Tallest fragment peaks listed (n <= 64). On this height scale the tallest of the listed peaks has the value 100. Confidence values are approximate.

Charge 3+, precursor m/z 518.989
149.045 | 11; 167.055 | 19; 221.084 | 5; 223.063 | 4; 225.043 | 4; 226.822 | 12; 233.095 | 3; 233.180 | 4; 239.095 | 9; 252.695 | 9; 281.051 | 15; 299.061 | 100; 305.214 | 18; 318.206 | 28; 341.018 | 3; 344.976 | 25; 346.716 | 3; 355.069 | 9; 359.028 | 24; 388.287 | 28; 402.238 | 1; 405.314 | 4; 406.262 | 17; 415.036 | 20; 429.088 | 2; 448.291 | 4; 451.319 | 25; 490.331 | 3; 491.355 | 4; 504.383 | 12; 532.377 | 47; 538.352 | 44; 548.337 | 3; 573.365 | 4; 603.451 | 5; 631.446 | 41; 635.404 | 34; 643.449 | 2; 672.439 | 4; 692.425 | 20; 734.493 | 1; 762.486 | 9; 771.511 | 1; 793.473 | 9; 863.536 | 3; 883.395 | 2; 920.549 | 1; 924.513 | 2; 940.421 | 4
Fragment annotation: y1 451.32, y2 538.35, y3 635.40, y3 2+ 318.21, y4 692.43, y4 2+ 346.72, y5 793.47, y6 924.51, b2 532.38, b3 631.45, b4 762.49, b5 863.54, b6 920.55, a1 405.31, a2 504.38, a3 603.45, a4 734.49, internal MT 233.10, intact tag 305.21
Leading candidate: K[+304.2071]VVMTGPSK[+304.2071]
Confidence: 95%
Modifications: a TMTpro tag on K1 and a TMTpro tag on K9
Calculated mass: 1553.9460 Da
Backbone bonds with an ion: 7 of 8
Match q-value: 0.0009

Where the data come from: Protein digestion was performed with trypsin. The instrument was Orbitrap Fusion Lumos.